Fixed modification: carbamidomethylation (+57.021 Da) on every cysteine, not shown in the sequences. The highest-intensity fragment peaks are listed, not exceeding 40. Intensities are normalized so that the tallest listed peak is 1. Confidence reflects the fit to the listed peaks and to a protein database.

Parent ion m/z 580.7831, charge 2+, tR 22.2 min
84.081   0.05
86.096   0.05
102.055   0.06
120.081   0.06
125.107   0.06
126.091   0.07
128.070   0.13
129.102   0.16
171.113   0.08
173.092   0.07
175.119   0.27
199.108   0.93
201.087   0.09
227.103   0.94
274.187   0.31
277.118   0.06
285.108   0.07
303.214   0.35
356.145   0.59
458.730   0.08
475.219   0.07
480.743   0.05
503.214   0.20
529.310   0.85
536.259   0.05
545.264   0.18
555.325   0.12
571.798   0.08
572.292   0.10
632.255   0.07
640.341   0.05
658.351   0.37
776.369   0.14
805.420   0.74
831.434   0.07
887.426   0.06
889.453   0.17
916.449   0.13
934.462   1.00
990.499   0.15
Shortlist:
  (+26.02)-AEEFEPEKR	75%
  other	25%
Fragment assignments: immonium K-NH3 (84.081), immonium E (102.055), immonium F (120.081), y1 (175.119), a2 (199.108), b2 (227.103), int. EF (277.118), y2 (303.214), b3 (356.145), y7-H2O^2+ (458.730), a4 (475.219), b4 (503.214), y4 (529.310), b5 (632.255), y5-H2O (640.341), y5 (658.351), y6 (805.420), y7-H2O (916.449), y7 (934.462)

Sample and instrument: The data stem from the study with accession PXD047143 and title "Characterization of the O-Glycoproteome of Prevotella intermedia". Organism of origin: Prevotella intermedia ATCC 25611 = DSM 20706. Recorded for this sample: strain: ATCC 25611. Proteins were proteolysed with trypsin. How were the spectra acquired? On Orbitrap Fusion Lumos, using HCD.